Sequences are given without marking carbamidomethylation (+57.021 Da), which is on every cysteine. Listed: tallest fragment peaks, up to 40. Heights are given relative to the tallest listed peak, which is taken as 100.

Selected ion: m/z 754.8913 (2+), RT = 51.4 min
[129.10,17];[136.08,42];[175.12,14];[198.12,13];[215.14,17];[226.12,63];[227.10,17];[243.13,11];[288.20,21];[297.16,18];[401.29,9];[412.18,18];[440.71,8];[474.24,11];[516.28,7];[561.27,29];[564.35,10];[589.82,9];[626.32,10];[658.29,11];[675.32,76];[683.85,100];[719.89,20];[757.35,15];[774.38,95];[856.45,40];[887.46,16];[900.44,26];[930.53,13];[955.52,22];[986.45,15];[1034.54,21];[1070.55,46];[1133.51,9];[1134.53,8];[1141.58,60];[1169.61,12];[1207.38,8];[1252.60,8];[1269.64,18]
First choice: AAPQADVYEYLIR, probability 99%
Mods: none
Elemental formula: C69H105N17O21
Precursor mass error: +0.6 ppm
Backbone bonds with an ion: 10 of 12
Precursor neutral mass: 1507.768 Da
Residues the ladder does not order: Y8-E9
Marked peaks:
* 683.85 = y11^2
* 226.12 = int. PQ
* 1141.58 = y9
* 1070.55 = y8
* 136.08 = immonium Y
* 856.45 = y6
* 955.52 = y7
* 288.20 = y2
* 412.18 = int. PQAD
* 1269.64 = y10
* 297.16 = int. APQ
* 175.12 = y1
* 198.12 = int. PQ-CO
* 626.32 = y10-H2O^2
* 564.35 = y4
* 401.29 = y3

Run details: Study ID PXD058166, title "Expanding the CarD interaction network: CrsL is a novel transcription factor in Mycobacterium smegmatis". Taxon: Mycolicibacterium smegmatis. Sample details: material: cells; genotype: ApeB-FLAG; treatment: anhydrotetracycline induction; dose: 10 ng/mL anhydrotetracycline; time: stationary phase (24 h); medium: Middlebrook 7H9 with 0.2% glycerol and 0.05% Tween 80; extract: anti-FLAG immunoprecipitation eluate. The protease here was trypsin. Instrument: Orbitrap Fusion Lumos; fragmentation: HCD.